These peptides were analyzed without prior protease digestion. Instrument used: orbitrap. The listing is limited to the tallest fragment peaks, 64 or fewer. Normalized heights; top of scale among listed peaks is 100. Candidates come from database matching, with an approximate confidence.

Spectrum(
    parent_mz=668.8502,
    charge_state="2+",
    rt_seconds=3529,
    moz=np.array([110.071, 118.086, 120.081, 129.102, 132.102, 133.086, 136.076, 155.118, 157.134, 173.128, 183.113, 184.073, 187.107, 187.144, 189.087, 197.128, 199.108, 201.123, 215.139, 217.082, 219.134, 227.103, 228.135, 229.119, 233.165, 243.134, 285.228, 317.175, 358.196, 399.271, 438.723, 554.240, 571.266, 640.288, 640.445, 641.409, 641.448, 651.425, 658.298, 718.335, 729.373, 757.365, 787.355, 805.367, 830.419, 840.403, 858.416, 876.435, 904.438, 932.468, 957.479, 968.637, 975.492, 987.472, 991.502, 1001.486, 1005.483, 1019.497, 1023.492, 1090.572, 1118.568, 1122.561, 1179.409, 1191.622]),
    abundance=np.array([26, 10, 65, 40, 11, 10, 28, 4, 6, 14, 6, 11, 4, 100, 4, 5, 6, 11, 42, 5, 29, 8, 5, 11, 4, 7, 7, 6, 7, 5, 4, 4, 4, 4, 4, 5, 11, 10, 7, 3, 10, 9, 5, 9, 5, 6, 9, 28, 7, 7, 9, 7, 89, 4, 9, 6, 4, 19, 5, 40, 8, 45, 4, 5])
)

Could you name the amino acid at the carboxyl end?
Valine (V)

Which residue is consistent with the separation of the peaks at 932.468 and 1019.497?
The spacing of 87.029 matches serine (S), whose residue mass is 87.032.

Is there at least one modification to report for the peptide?
None to report.

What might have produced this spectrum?
- TLFPMRGESVTV: 99%

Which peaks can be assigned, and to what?
y1: 118.09
imm. F: 120.08
SV internal: 187.11
a2: 187.14
ES-CO internal: 189.09
b2-H2O: 197.13
y2-H2O: 201.12
b2: 215.14
ES internal: 217.08
y2: 219.13
PMRGE internal: 571.27
PMRGES internal: 658.30
b6-NH3: 729.37
b8: 932.47
y9-H2O: 957.48
y9: 975.49
a9: 991.50
b9-H2O: 1001.49
b9: 1019.50
a10: 1090.57
b10: 1118.57
y10: 1122.56

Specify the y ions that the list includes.
y1, y2, y9 and y10.